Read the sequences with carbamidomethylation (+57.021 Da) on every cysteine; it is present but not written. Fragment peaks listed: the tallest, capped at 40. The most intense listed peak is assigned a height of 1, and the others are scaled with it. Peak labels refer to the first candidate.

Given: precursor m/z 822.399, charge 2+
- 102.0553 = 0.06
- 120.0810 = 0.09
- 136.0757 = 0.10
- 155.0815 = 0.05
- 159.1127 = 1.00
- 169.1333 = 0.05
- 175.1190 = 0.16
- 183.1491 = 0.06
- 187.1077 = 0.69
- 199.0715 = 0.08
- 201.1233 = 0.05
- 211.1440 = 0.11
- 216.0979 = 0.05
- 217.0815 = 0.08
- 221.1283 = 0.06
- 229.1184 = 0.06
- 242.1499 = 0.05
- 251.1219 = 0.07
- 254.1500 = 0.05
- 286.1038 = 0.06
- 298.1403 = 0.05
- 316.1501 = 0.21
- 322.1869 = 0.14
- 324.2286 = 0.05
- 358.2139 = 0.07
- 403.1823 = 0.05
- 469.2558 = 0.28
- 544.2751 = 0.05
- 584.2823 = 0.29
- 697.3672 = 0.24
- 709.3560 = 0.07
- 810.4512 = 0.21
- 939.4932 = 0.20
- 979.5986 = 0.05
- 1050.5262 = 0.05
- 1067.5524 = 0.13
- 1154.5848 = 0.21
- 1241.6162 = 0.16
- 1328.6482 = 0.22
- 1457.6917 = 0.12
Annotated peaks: y1 175.1190, y2 322.1869, y3 469.2558, y4 584.2823, y5 697.3672, y6 810.4512, y7 939.4932, y8 1067.5524, y9 1154.5848, y10 1241.6162, y11 1328.6482, y12 1457.6917, b2 187.1077, b3 316.1501, b4 403.1823, y8-NH3 1050.5262, b3-H2O 298.1403, a2 159.1127, internal-ES-H2O 199.0715, internal-VE-CO 201.1233, internal-SQ 216.0979, internal-ES 217.0815, internal-VE 229.1184, imm E 102.0553, imm F 120.0810
Sequence: SVESSSQELLDFFR (0.99)
Intensity explained: 84% | Cleavages seen: 12 of 13 | Order not shown by the fragments: S1-V2

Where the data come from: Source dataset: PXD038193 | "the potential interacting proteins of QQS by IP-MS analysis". Biological source: Arabidopsis thaliana. The sample: material: anthers; time: flower stage 12-15; genotype: QQS overexpression (35S:QQS-Flag); extract: anti-FLAG immunoprecipitation. Protein digestion was performed with trypsin. Spectra were acquired by HCD fragmentation; the instrument was LTQ.